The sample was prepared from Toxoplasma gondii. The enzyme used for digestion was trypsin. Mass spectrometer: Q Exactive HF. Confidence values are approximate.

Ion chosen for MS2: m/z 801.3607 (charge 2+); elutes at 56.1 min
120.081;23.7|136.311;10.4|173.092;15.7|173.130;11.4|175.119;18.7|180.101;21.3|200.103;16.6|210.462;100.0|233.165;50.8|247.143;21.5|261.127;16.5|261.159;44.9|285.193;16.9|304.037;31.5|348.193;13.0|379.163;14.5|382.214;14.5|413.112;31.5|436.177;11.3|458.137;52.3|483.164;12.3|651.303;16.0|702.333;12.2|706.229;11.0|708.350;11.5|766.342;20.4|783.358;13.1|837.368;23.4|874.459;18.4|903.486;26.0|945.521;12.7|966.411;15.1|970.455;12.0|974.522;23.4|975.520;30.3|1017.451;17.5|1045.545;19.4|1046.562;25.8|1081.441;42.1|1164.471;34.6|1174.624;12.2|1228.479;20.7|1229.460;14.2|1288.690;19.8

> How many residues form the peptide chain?
The peptide has 13 residues.

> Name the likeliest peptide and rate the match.
LFIM[+15.9949]DEADEM[+15.9949]LSR
Assignment confidence: confident, 99%

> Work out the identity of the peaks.
* 175.119 = y1
* 651.303 = y5
* 766.342 = y6
* 837.368 = y7
* 966.411 = y8
* 1081.441 = y9
* 1228.479 = y10
* 261.159 = b2
* 1017.451 = y9-64
* 233.165 = a2
* 120.081 = Imm-F

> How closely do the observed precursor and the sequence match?
We calculate m/z 801.3629, so the error is -2.8 ppm.